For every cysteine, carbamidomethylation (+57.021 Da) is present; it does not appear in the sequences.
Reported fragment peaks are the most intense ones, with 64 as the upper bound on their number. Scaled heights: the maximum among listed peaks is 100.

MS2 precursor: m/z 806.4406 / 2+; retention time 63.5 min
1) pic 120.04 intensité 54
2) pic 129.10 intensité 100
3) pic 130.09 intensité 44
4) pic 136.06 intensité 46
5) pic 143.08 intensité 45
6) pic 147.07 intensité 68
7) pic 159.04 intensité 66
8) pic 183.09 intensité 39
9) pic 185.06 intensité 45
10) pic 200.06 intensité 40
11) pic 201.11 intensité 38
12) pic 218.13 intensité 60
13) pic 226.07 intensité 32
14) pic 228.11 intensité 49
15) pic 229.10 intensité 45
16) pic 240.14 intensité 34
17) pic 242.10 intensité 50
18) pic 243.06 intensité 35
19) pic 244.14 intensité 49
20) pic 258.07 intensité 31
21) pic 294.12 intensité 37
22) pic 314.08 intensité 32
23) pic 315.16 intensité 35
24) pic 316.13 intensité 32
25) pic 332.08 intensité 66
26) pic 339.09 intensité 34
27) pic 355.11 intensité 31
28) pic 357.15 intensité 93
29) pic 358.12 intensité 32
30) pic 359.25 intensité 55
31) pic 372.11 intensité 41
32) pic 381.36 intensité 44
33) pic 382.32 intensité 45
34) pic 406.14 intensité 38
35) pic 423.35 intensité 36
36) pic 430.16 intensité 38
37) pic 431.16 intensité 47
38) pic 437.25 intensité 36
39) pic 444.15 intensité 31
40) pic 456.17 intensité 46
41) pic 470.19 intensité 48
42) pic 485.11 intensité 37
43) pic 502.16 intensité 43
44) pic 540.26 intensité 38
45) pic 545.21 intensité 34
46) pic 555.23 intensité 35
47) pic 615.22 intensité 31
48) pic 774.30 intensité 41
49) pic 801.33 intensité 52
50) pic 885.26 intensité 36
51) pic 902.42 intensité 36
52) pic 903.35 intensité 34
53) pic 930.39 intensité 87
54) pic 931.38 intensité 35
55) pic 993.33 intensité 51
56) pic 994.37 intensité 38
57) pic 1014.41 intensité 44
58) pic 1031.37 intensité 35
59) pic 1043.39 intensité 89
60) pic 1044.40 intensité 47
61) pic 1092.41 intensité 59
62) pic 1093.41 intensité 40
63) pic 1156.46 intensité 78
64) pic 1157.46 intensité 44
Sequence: GAVEVLLENNAAVNAK
Confidence: 99%
Modifications: none | Formula: C69H118N20O24 | Theoretical neutral mass: 1610.8628 Da | Mass error: +2.4 ppm | Backbone bonds with an ion: 12 of 15 | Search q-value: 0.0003 | Neutral mass: 1610.867 Da | Order not shown by the fragments: G1-A2, N9-A11
Fragment matches: 129.10 is b2, 147.07 is y1, 200.06 is a3 or y2-18, 218.13 is y2, 228.11 is b3, 314.08 is y3-18, 332.08 is y3, 339.09 is b4-18, 357.15 is b4, 358.12 is b4 iso1, 431.16 is y4, 456.17 is b5, 502.16 is y5, 555.23 is y6-18, 801.33 is y8, 930.39 is y9, 931.38 is y9 iso1, 1043.39 is y10, 1044.40 is y10 iso1, 1156.46 is y11, 1157.46 is y11 iso1

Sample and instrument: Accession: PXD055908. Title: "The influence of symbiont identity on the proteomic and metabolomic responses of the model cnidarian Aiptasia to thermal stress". Taxon: Exaiptasia diaphana. The sample: material: host tissue fraction (symbionts removed). The digest was prepared with trypsin. Tandem mass spectra were obtained on Orbitrap Fusion Lumos by means of HCD fragmentation. Low-resolution MS/MS; allow 0.5 m/z on fragment masses.